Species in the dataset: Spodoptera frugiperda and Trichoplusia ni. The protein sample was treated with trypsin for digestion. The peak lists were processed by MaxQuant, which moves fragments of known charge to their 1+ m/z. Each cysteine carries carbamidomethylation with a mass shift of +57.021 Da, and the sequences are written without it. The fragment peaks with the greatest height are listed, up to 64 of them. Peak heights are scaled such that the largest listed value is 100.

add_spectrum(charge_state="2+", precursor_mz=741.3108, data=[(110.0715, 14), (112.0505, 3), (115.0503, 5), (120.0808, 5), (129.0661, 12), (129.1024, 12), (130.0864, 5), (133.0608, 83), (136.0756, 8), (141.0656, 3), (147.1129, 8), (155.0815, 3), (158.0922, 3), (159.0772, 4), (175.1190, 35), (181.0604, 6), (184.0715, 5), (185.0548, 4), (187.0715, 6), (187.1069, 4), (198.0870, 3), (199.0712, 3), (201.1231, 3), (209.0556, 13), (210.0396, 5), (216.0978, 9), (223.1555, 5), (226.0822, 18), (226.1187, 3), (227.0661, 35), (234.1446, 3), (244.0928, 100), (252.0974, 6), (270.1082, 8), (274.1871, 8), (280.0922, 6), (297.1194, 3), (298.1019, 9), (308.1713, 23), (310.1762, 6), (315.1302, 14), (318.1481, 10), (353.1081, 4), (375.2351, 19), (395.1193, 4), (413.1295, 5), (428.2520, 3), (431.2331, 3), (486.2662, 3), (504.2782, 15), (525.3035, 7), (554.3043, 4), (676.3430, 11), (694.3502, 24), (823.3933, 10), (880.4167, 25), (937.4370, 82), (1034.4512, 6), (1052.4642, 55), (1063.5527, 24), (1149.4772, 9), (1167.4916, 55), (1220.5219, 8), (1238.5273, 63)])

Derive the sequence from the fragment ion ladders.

Precursor (2+) at m/z 741.3108: neutral mass 1480.607 Da.

Reading from the C-terminal end, the y series starts at water plus a proton (19.018):
y1 175.1190: +156.1012 = R
y2 274.1871: +99.0681 = V
y3 375.2351: +101.0480 = T
y4 504.2782: +129.0431 = E
y5 694.3502: +190.0720 = W(+3.99)
y6 823.3933: +129.0431 = E
y7 880.4167: +57.0234 = G
y8 937.4370: +57.0203 = G
y9 1052.4642: +115.0272 = D
y10 1167.4916: +115.0274 = D
y11 1238.5273: +71.0357 = A
Last y -> MH+ (whole peptide): 243.09 = possibly D + Q, or E + N, or G + W

The b series is read from the N-terminus and starts from a proton (1.007):
b2 244.0928: +243.0855 = possibly D + Q, or E + N, or G + W
b3 315.1302: +71.0374 = A

What the steps support is <gap 243.0855>ADDGGEW[Trp->Kynurenin]ETVR; they leave the rest open.

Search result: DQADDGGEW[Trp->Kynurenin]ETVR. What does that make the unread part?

Gap 243.0855 -> DQ (243.086)
Whole peptide: calculated 1480.607 Da, measured 1480.607.

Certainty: strong, 90%
Fragment matches: b(2) (244.0928); y(8) (937.4370); y(11) (1238.5273); y(10) (1167.4916); y(9) (1052.4642); y(1) (175.1190); b(2)-NH3 (227.0661); y(7) (880.4167); y(5) (694.3502); y(3) (375.2351); b(2)-H2O (226.0822); y(4) (504.2782); b(3) (315.1302); y(5)-H2O (676.3430); y(6) (823.3933); b(3)-NH3 (298.1019); y(10)-H2O (1149.4772); a(2) (216.0978); y(2) (274.1871); y(11)-H2O (1220.5219); int AD (187.0715); y(9)-H2O (1034.4512); int GG (115.0503); b(4)-NH3 (413.1295); int AD-CO (159.0772); y(4)-H2O (486.2662); b(3)-H2O (297.1194); y(1)-NH3 (158.0922); int TV (201.1231)